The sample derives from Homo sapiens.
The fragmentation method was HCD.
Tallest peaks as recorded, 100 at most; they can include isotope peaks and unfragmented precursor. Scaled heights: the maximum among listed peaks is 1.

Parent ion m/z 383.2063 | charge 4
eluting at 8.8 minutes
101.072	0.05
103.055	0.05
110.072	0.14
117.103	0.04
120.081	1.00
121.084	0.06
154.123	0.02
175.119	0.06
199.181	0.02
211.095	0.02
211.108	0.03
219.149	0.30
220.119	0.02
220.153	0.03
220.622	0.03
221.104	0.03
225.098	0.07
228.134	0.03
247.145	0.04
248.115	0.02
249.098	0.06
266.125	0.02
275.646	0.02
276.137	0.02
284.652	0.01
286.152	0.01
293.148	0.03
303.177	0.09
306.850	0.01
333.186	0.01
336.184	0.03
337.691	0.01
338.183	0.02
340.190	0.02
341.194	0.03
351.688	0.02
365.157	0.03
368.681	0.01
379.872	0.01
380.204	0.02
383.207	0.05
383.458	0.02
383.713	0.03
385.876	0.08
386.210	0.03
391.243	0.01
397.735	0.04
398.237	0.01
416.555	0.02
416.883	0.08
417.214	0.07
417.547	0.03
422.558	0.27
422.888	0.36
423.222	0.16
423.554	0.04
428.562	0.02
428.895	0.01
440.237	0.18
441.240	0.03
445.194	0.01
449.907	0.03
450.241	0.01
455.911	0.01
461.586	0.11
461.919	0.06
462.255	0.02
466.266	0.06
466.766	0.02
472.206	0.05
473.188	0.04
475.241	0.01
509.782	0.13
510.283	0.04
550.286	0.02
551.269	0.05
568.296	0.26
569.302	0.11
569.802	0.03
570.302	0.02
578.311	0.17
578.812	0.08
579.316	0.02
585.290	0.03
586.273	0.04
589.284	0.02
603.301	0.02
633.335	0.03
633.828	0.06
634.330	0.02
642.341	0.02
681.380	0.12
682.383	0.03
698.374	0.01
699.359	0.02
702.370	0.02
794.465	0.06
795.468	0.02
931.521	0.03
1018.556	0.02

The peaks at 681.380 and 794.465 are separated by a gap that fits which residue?
Taking the difference yields 113.085, in agreement with leucine or isoleucine (L/I), residue mass 113.084.

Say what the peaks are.
y1 +R 175.119
y2 +Q 303.177
y3 +H 440.237
y3(2+) 220.622
y4 +Q 568.296
y4(2+) 284.652
y5 +I 681.380
y5(2+) 341.194
y6 +L 794.465
y6(2+) 397.735
y7 +H 931.521
y7(2+) 466.266
y8 +S 1018.556
y8(2+) 509.782
y8(3+) 340.190
y9(2+) +H 578.311
y9(3+) 385.876
y10(2+) +Q 642.341
y10(3+) 428.562
y11(3+) +V 461.586
b2 +FV 247.145
b6(2+) 368.681
y2-NH3 286.152
y4-H2O 550.286
y4-NH3 551.269
y4-NH3(2+) 276.137
y10-H2O(2+) 633.335
y10-NH3(2+) 633.828
a2 219.149
p(4+) 383.207
int(HS) 225.098
int(VQ) 228.134
int(QH) 266.125
int(SHL) 338.183
int(HSHL) 475.241
imm. Q 101.072
imm. H 110.072
imm. F 120.081
imm. F iso1 121.084
a2 iso1 220.153
p(4+) iso1 383.458
y9(3+) iso1 386.210
y6(2+) iso1 398.237
y10(3+) iso1 428.895
y3 iso1 441.240
y11(3+) iso1 461.919
y11(3+) iso2 462.255
y7(2+) iso1 466.766
y8(2+) iso1 510.283
y4 iso1 569.302
y4 iso2 570.302
y9(2+) iso1 578.812
y9(2+) iso2 579.316
y10-NH3(2+) iso1 634.330
y5 iso1 682.383
y6 iso1 795.468

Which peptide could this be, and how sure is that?
1. FVQHSHLIQHQR (0.90)

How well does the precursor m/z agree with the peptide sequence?
The deviation from the calculated m/z of 383.2076 is -3.3 ppm.

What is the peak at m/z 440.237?
The ion y3 accounts for m/z 440.237: the last 3 residues (HQR), charge 1+.

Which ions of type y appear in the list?
y1, y2, y3, y4, y5, y6, y7, y8, y9, y10 and y11.